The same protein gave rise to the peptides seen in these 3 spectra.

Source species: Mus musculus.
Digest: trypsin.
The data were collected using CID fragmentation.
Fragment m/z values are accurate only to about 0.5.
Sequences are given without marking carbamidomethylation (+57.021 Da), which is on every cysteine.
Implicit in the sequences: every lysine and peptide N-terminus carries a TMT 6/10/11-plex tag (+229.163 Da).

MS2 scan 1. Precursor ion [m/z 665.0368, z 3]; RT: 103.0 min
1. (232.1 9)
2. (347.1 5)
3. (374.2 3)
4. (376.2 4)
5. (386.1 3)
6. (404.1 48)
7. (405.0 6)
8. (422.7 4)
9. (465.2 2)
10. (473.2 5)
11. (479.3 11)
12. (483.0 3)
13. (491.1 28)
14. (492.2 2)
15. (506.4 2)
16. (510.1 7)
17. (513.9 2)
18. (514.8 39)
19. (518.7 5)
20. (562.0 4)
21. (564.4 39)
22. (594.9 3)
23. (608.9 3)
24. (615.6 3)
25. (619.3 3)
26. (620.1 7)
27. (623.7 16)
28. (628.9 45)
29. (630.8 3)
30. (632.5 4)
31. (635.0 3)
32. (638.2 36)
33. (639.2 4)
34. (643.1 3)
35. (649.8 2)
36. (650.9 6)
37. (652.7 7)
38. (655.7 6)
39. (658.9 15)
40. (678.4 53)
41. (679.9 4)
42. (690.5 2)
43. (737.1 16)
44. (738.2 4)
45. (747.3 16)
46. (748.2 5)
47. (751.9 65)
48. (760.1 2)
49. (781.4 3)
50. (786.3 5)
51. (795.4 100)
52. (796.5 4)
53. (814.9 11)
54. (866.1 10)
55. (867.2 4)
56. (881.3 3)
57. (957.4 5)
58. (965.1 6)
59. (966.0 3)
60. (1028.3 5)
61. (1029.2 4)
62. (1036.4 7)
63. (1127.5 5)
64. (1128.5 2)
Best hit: YLLQPIAVEVFSGDGR
ID confidence: very high, 99%
Not ruled out: n/a
Annotation:
ion	m/z
y2	232.1
y3	347.1
y4-H2O	386.1
y4	404.1
y4 13C	405.0
b6++	479.3
y5	491.1
y5 13C	492.2
b2	506.4
b7++	514.8
y10++	518.7
b8++	564.4
b3	619.3
y12++	623.7
b9++	628.9
y6	638.2
y6 13C	639.2
parent-H2O+++	658.9
b10++	678.4
y7	737.1
y7 13C	738.2
b4	747.3
b4 13C	748.2
b11++	751.9
b12++	795.4
b13-H2O++	814.9
y8	866.1
y8 13C	867.2
b6	957.4
y10	1036.4
b8	1127.5
b8 13C	1128.5

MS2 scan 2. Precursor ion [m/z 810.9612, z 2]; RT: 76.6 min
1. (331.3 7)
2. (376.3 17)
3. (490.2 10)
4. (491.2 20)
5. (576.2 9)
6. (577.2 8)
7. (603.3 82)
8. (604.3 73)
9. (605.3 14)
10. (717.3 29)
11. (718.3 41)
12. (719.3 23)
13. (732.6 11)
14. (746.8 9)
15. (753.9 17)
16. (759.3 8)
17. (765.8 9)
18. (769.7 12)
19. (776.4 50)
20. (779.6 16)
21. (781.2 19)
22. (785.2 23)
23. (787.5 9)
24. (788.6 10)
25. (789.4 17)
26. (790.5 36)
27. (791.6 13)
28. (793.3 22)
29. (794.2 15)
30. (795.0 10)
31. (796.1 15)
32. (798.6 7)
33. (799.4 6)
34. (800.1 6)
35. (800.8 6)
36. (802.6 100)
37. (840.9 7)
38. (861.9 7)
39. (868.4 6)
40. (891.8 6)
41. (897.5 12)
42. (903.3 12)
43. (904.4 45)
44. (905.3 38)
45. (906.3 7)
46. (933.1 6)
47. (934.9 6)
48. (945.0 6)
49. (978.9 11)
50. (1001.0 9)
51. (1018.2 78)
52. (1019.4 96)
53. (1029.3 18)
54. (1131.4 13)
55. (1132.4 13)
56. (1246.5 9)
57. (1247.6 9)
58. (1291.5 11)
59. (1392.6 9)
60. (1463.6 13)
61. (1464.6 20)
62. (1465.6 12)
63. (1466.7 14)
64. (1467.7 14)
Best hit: TCIIWDLNK
ID confidence: very high, 99%
Not ruled out: n/a
Annotation:
ion	m/z
y1	376.3
y2	490.2
b2	491.2
a3	576.2
y3	603.3
b4	717.3
y4	718.3
y4 13C	719.3
b5	903.3
y5	904.4
b7	1131.4

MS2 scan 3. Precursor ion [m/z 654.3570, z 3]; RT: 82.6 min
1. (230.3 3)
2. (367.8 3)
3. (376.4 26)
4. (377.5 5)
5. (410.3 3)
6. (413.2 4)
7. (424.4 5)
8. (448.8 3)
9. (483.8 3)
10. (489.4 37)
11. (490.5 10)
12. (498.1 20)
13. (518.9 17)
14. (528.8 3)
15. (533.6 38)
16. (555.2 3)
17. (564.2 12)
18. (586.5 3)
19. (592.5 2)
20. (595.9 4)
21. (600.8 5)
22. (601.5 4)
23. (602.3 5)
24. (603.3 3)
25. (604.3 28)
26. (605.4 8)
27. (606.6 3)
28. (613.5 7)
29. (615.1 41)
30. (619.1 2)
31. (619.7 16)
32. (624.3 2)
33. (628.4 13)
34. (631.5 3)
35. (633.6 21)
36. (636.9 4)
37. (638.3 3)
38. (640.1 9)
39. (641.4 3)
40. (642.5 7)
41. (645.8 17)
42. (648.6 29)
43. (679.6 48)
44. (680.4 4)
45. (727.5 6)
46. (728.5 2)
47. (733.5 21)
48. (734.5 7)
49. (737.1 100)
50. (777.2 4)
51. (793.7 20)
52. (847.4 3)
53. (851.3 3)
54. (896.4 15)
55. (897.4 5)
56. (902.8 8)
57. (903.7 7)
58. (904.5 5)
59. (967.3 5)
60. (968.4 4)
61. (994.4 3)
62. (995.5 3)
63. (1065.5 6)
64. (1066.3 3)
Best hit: RTCSIFAYEDIK
ID confidence: very high, 99%
Not ruled out: n/a
Annotation:
ion	m/z
y1	376.4
y1 13C	377.5
y2	489.4
y2 13C	490.5
b6++	498.1
b7++	533.6
y3-H2O	586.5
y3	604.3
y3 13C	605.4
b8++	615.1
parent-H2O+++	648.6
b9++	679.6
y4	733.5
b10++	737.1
b11++	793.7
b5	847.4
y5	896.4
y5 13C	897.4
b7	1065.5

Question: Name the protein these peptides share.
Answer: WD repeat and FYVE domain-containing protein 3 (Wdfy3, Q6VNB8).